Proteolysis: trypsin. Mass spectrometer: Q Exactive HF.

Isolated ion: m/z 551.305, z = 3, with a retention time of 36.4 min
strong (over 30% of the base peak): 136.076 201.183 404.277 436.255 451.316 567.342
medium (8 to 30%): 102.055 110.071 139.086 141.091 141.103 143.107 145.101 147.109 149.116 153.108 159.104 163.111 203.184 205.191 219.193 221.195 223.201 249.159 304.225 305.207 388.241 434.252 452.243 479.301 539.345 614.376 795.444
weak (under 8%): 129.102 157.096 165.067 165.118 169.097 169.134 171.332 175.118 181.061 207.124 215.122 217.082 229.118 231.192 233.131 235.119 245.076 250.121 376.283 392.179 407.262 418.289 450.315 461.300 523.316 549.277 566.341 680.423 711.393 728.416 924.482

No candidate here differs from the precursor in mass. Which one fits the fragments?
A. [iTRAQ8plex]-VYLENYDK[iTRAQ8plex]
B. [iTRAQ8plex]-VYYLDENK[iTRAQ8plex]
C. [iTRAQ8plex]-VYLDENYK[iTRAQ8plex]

Candidate C, [iTRAQ8plex]-VYLDENYK[iTRAQ8plex]. Count the b and y ions that match: 5 for A, 3 for B and 8 for C.

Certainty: almost certain
Matched peaks: imm(E) at 102.055, imm(Y) at 136.076, a1 at 376.283, int(YLD) at 392.179, b1 at 404.277, y1 at 451.316, a2 at 539.345, b2 at 567.342, y2 at 614.376, b3 at 680.423, y3-NH3 at 711.393, y3 at 728.416, b4 at 795.444, b5 at 924.482